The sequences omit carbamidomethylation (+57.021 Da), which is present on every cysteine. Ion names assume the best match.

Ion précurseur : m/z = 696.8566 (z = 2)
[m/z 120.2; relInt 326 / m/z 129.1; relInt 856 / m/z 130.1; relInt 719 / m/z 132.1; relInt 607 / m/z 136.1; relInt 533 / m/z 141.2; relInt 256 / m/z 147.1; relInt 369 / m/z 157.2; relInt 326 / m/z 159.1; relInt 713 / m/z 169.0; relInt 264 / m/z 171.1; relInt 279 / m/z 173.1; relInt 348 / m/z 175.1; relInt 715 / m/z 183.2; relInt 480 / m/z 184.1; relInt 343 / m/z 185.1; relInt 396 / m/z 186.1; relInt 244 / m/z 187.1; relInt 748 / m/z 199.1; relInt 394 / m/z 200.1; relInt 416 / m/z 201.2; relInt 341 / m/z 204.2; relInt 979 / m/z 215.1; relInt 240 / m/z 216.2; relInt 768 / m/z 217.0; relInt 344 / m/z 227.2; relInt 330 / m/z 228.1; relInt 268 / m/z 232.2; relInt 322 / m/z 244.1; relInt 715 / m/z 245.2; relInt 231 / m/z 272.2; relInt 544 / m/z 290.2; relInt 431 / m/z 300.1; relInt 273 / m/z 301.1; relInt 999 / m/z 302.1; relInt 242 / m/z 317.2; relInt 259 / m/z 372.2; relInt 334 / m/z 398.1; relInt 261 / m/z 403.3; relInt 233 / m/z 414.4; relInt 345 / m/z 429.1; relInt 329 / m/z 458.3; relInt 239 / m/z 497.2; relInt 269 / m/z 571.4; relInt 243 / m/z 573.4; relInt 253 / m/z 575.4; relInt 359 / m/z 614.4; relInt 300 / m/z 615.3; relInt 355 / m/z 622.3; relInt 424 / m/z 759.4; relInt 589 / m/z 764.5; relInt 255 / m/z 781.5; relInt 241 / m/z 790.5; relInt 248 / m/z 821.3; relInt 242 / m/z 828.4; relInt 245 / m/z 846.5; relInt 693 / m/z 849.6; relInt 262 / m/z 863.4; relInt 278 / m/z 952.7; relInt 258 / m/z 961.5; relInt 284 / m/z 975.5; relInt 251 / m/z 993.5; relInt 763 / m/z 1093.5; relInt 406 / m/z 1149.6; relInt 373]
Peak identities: 147.1: y_1+ +K, 204.2: y_2+ +G, 317.2: y_3+ +L, 622.3: y_6+ +GFT, 759.4: y_7+ +H, 846.5: y_8+ +S, 993.5: y_9+ +F, 497.2: y_9++, 1149.6: y_11+ +GV, 575.4: y_11++, 244.1: b_2+ +GW, 301.1: b_3+ +G, 828.4: b_8+, 129.1: y_1-H2O+, 300.1: y_3-NH3+, 216.2: a_2+, 975.5: b_9+ or y_9-H2O+, 120.2: F immonium, 159.1: W immonium
Peptide: GWGVFSHGFTLGK, almost certain, 99%
PTMs: none | Theoretical neutral mass: 1391.6986 Da | Share of listed intensity explained: 39% | Taxon: Mycolicibacterium smegmatis

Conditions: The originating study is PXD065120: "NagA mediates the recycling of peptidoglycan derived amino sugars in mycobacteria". The sample was prepared from Mycolicibacterium smegmatis. The peptides result from digestion with trypsin. Spectrometer: Orbitrap Fusion. Fragments were measured at unit resolution, so match them within 0.5 m/z.